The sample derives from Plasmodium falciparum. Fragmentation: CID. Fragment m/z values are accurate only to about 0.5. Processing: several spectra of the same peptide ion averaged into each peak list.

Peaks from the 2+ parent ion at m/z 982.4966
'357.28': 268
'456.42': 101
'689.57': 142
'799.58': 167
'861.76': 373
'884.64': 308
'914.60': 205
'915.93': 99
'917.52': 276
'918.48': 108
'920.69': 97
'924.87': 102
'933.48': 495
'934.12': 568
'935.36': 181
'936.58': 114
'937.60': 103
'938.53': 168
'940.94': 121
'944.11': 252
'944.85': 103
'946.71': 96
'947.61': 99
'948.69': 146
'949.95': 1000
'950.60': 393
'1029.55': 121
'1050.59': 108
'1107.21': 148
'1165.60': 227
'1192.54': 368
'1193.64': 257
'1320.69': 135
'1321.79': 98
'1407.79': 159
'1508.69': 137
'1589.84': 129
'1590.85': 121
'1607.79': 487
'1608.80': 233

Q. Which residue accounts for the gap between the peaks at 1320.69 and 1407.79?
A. The difference is 87.10, which corresponds to serine (S), residue mass 87.03.

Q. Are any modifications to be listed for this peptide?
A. Modifications to report: none.

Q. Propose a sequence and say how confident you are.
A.
1. IENEASKYDDETIVPLK, 99%

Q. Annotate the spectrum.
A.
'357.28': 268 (y3+ or b3+)
'456.42': 101 (y4+)
'689.57': 142 (unknown)
'799.58': 167 (y7+)
'861.76': 373 (y15++)
'884.64': 308 (unknown)
'914.60': 205 (y8+)
'915.93': 99 (unknown)
'917.52': 276 (b8-H2O+)
'918.48': 108 (unknown)
'920.69': 97 (unknown)
'924.87': 102 (unknown)
'933.48': 495 (unknown)
'934.12': 568 (unknown)
'935.36': 181 (unknown)
'936.58': 114 (unknown)
'937.60': 103 (unknown)
'938.53': 168 (unknown)
'940.94': 121 (unknown)
'944.11': 252 (unknown)
'944.85': 103 (unknown)
'946.71': 96 (unknown)
'947.61': 99 (unknown)
'948.69': 146 (unknown)
'949.95': 1000 (unknown)
'950.60': 393 (unknown)
'1029.55': 121 (y9+)
'1050.59': 108 (b9+)
'1107.21': 148 (unknown)
'1165.60': 227 (b10+)
'1192.54': 368 (y10+)
'1193.64': 257 (y10+ 13C)
'1320.69': 135 (y11+)
'1321.79': 98 (y11+ 13C)
'1407.79': 159 (y12+)
'1508.69': 137 (b13+)
'1589.84': 129 (b14-H2O+ or y14-H2O+)
'1590.85': 121 (unknown)
'1607.79': 487 (y14+ or b14+)
'1608.80': 233 (unknown)

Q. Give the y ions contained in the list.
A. y4, y7, y8, y9, y10, y11, y12 and y15.

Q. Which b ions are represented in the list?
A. b9, b10 and b13.